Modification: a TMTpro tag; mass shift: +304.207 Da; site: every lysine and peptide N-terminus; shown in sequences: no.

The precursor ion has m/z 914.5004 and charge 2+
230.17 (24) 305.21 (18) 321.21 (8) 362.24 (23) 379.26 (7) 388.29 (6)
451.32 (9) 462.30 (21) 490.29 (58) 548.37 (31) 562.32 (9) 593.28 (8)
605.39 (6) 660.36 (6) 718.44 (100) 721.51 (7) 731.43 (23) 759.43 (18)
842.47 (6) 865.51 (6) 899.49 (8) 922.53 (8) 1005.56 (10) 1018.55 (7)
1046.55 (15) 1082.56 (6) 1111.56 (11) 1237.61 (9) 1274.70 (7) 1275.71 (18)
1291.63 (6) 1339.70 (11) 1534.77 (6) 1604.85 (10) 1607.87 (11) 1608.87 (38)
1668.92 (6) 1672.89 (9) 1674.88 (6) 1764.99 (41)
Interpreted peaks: y1 +K at 451.32; y2 +P at 548.37; y3 +G at 605.39; y4 +P(ox) at 718.44; y5 +F at 865.51; y6 +G at 922.53; b1 +G at 362.24; b2 +Q at 490.29; b4 +P(ox)G at 660.36; b5 +V at 759.43; y7-CH4SO at 1005.56; y10-CH4SO at 1274.70; b6-CH4SO at 842.47; b7-CH4SO at 899.49; b8-CH4SO at 1046.55; a2 at 462.30; a5 at 731.43; intact tag at 305.21
Interpretation: GQP(ox)GVM(ox)GFP(ox)GPK, moderate, 75% or another sequence or form, very low, 25%

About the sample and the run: The sample under study is from Mus musculus. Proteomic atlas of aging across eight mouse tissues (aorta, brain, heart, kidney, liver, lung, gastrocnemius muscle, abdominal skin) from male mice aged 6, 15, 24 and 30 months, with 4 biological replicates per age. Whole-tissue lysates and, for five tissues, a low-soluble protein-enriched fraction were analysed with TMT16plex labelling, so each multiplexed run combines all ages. Sample details: strain: C57BL/6J; genotype: wild type; mixed in run: ages 6, 15, 24 and 30 months. Digestion was done with trypsin. Which instrument? Orbitrap Fusion Lumos.